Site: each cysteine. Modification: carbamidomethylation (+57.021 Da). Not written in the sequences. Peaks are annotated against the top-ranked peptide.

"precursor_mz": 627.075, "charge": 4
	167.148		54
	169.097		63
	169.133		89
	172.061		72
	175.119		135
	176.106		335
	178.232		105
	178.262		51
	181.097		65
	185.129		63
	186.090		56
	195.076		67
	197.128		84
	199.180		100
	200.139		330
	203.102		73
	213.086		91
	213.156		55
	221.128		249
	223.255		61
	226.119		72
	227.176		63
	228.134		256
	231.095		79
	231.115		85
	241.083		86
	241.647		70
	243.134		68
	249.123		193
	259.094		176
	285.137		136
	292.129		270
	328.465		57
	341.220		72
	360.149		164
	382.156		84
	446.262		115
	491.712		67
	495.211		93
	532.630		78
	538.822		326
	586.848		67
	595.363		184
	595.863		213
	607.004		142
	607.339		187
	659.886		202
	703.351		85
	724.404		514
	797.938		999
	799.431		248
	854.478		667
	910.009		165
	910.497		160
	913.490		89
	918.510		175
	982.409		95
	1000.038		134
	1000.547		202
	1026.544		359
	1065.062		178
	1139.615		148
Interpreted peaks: 797.938 -> y14 2+ | 854.478 -> y15 2+ | 724.404 -> y13 2+ | 538.822 -> y10 2+ | 292.129 -> internal YQ | 221.128 -> a2 | 595.863 -> y11 2+ isotope | 1000.547 -> y17 2+ isotope | 659.886 -> y12 2+ | 249.123 -> b2 | 595.363 -> y11 2+ | 259.094 -> internal EE | 918.510 -> y16 2+ | 175.119 -> y1 | 1000.038 -> y17 2+ | 446.262 -> y8 2+ | 241.083 -> internal EE-H2O | 231.115 -> b2-H2O | 243.134 -> internal EL | 586.848 -> y11-NH3 2+
Candidate sequences:
- FTEEYQLFEELGKGAFSVVRR, very high
Modified residues: none
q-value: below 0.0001
Protein match: Calcium/calmodulin-dependent protein kinase type II subunit alpha (Camk2a, P11798)
Organism: Mus musculus
Measured neutral mass: 2504.271 Da

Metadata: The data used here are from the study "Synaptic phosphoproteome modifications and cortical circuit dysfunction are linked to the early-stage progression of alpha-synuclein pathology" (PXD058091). Derived from Mus musculus. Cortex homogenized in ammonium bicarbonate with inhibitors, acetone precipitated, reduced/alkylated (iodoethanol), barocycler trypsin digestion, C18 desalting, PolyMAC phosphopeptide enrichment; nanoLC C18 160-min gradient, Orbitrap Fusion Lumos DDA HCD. Sample conditions: strain: C57; material: sensorimotor cortex homogenate; treatment: alpha-synuclein preformed fibrils; time: 3 months post-injection; extract: phosphopeptide enrichment (PolyMAC). Enzyme used for proteolysis: trypsin. Data were collected with HCD fragmentation on Orbitrap Fusion Lumos.